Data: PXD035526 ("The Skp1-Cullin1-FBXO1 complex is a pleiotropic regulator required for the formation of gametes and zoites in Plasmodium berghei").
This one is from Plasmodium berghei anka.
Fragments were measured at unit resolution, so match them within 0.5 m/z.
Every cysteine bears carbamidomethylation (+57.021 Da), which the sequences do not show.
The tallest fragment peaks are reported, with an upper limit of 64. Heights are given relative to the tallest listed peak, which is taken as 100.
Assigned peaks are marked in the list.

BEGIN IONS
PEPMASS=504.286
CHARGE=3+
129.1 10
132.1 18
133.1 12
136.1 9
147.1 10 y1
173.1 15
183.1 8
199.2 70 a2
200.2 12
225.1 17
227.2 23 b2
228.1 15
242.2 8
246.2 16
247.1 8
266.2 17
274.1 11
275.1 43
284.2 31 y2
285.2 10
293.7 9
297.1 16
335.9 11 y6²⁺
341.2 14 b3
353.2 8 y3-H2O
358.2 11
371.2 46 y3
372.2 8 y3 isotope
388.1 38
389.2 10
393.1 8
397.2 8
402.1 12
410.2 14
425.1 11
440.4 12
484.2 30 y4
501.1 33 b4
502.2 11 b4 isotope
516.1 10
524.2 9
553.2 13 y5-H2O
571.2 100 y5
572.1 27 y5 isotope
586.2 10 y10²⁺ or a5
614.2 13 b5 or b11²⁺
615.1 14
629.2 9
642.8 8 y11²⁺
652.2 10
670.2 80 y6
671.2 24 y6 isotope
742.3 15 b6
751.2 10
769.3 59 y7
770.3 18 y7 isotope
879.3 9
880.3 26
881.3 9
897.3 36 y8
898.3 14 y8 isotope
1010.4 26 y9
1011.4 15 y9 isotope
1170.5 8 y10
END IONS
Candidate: ILNCLQVVSLSHK, secure
Modifications: only the fixed ones | Calculated monoisotopic mass: 1509.8337 Da | Explained intensity: 61% | Backbone bonds with an ion: 11 of 12 | Precursor neutral mass: 1509.836 Da